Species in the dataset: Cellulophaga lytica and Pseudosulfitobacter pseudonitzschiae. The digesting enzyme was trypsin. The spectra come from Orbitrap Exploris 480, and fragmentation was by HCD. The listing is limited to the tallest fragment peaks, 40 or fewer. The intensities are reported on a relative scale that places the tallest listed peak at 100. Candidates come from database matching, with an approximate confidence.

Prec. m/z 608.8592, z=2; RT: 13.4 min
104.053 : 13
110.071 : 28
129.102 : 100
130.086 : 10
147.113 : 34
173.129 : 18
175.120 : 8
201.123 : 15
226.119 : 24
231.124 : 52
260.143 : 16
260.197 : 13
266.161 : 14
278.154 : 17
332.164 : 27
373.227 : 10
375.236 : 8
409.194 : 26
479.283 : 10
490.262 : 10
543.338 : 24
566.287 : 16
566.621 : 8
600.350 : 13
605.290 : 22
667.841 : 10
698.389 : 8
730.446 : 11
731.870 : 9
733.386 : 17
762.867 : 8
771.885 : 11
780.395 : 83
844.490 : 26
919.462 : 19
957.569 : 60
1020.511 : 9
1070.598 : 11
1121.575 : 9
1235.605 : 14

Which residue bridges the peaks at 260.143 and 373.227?
The gap amounts to 113.084; the matching residue is leucine or isoleucine (L/I) at residue mass 113.084.

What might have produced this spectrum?
MKLNKQDVLK
Estimated probability: 0.99

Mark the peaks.
129.102: y1-H2O+; 957.569: y8+; 147.113: y1+; 844.490: y7+; 543.338: y9++; 260.143: b2+; 600.350: precursor-NH3++; 104.053: immonium M; 260.197: y2+; 1070.598: b9+; 730.446: y6+; 130.086: y1-NH3+; 373.227: b3+
Apparently also in the isolation window: KHPQVNTTWKDDVTR [z=3] - 175.120: y1+; 266.161: b2+; 375.236: y3+; 490.262: y4+; 605.290: y5+; 733.386: y6+; 919.462: y7+; 1020.511: y8+; 1235.605: y10+